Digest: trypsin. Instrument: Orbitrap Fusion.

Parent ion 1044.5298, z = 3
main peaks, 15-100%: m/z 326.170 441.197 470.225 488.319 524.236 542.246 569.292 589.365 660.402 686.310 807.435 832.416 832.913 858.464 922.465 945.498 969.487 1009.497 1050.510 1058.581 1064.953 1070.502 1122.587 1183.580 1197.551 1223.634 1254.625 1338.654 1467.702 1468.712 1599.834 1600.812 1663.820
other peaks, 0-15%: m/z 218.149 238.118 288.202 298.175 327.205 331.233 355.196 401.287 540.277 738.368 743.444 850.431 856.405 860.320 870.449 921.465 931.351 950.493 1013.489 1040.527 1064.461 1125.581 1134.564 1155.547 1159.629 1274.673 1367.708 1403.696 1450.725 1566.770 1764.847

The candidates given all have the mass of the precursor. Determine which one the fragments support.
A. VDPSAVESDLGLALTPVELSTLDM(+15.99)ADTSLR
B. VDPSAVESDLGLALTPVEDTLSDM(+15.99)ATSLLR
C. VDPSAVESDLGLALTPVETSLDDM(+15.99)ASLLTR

Option B, VDPSAVESDLGLALTPVEDTLSDM(+15.99)ATSLLR.

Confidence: almost certain, 99%
Assignments:
288.202  y2
401.287  y3
488.319  y4
589.365  y5
660.402  y6
807.435  y7
922.465  y8
1009.497  y9
1122.587  y10
1223.634  y11
1338.654  y12
1467.702  y13
1566.770  y14
1663.820  y15
832.416  y15++
1764.847  y16
470.225  b5
569.292  b6
1013.489  b10
1070.502  b11
1183.580  b12
1254.625  b13
1367.708  b14
743.444  y7-CH4SO
858.464  y8-CH4SO
945.498  y9-CH4SO
1058.581  y10-CH4SO
1159.629  y11-CH4SO
1403.696  y13-CH4SO
1450.725  b15-H2O
298.175  int(TPV)
326.170  int(PVE)
355.196  int(PSAV)
441.197  int(PVED)
542.246  int(PVEDT)
832.913  y15++ M+1
1468.712  y13 M+1